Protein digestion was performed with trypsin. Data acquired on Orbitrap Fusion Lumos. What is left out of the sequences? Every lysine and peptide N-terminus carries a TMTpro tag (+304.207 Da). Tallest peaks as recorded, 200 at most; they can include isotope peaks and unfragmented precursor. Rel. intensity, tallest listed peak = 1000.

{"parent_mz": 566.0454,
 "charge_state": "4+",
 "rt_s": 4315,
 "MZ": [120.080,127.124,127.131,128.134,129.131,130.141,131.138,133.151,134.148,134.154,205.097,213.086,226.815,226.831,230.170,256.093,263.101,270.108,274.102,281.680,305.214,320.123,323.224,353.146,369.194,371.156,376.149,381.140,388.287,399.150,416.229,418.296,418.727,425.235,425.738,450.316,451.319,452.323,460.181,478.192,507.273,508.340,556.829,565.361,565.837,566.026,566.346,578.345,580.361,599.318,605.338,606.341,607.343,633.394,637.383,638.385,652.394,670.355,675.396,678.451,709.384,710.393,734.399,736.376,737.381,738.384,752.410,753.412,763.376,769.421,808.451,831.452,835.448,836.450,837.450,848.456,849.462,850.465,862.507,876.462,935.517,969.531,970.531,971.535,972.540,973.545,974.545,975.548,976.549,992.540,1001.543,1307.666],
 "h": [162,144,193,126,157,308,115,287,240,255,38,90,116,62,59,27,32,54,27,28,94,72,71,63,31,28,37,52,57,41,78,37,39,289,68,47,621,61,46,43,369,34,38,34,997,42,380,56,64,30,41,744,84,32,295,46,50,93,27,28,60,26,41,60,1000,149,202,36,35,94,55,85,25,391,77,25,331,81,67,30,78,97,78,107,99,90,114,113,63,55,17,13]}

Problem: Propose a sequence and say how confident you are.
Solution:
1. SDVMVVGFDGTPDGEK (0.99)

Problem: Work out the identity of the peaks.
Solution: imm F (120.08), tag reporter (127.12), tag reporter (127.13), tag reporter (128.13), tag reporter (129.13), tag reporter (130.14), tag reporter (131.14), tag reporter (133.15), tag reporter (134.15), tag reporter (134.15), GF internal (205.10), PD internal (213.09), DGT-H2O internal (256.09), FD internal (263.10), PDG internal (270.11), DGT internal (274.10), y2-H2O(2+) (281.68), tag ion (305.21), GFD internal (320.12), DGTP internal (371.16), PDGE internal (399.15), y5-H2O(2+) (416.23), y5(2+) (425.24), y5(2+) iso1 (425.74), y1 (451.32), y1 iso1 (452.32), b2 (507.27), a3 (578.35), y2 (580.36), b3 (606.34), b3 iso1 (607.34), y3 (637.38), y3 iso1 (638.39), a4 (709.38), a4 iso1 (710.39), y4-H2O (734.40), b4 (737.38), b4 iso1 (738.38), y4 (752.41), y4 iso1 (753.41), a5 (808.45), y5-H2O (831.45), b5 (836.45), b5 iso1 (837.45), y5 (849.46), y5 iso1 (850.47), b6 (935.52), b7 (992.54)

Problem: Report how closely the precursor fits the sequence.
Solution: Error in ppm: -0.8 (calculated m/z 566.0458).

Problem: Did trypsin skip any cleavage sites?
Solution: No missed cleavages.

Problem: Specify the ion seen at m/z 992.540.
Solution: m/z 992.540: b7, the first 7 residues (SDVMVVG), charge 1+.